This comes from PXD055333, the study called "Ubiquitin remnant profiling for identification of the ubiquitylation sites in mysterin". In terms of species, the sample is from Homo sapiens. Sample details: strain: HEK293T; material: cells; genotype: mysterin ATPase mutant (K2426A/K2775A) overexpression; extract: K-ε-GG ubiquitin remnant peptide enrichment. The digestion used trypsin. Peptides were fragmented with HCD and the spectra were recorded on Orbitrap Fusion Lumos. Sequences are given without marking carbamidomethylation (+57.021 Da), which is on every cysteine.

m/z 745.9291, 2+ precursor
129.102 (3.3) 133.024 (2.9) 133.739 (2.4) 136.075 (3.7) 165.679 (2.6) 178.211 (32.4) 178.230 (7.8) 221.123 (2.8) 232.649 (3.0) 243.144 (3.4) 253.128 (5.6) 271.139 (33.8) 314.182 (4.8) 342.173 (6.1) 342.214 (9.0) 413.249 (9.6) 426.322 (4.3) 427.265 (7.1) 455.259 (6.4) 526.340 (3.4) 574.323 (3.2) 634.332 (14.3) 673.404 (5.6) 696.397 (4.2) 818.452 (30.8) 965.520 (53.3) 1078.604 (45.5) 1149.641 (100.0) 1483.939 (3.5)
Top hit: VK(gg)ALFAISCLVR
Match confidence: 99%
Chemical formula: C67H115N19O17S
Monoisotopic mass: 1489.8439 Da
Precursor mass error: -0.2 ppm
Intensity explained: 69%
Backbone bonds with an ion: 6 of 11
Organism: Homo sapiens
Order not shown by the fragments: A6-I7, S8-R12
Annotated peaks: 1149.641 y10, 965.520 y8, 1078.604 y9, 818.452 y7, 634.332 y5, 413.249 b3, 342.214 b2, 427.265 int. K(gg)AL, 673.404 b5, 314.182 int. K(gg)A, 696.397 y11 2+